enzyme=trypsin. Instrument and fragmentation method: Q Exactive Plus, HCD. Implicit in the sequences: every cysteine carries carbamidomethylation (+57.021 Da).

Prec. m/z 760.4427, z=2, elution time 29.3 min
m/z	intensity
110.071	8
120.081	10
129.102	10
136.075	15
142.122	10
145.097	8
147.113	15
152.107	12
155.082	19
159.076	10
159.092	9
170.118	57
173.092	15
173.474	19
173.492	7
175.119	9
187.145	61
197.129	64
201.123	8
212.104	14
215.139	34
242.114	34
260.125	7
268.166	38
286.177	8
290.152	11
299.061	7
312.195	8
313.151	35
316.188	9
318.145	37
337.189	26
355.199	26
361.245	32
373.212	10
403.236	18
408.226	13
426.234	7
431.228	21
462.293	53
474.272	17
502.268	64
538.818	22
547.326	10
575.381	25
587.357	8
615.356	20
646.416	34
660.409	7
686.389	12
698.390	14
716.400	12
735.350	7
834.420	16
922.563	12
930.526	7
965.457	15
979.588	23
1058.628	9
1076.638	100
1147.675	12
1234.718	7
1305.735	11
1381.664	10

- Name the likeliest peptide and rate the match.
  LTASAPGYLAITK(+86.04)K (90%)

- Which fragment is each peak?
  y1-H2O = 129.102, imm. Y = 136.075, internal TA-CO = 145.097, y1 = 147.113, internal PG = 155.082, internal AS = 159.076, internal TA = 173.092, a2 = 187.145, b2-H2O = 197.129, b2 = 215.139, internal TAS-H2O = 242.114, internal TAS = 260.125, b3-H2O = 268.166, b3 = 286.177, internal SAPG = 313.151, internal TK(+86.04) = 316.188, internal PGY = 318.145, b4-H2O = 355.199, y2 = 361.245, b4 = 373.212, b5-H2O = 426.234, internal PGYL = 431.228, y3 = 462.293, internal PGYLA = 502.268, y9^2 = 538.818, y4 = 575.381, internal PGYLAI = 615.356, y5 = 646.416, y7 = 922.563, y8 = 979.588, y9-H2O = 1058.628, y9 = 1076.638, y10 = 1147.675, y11 = 1234.718, y12 = 1305.735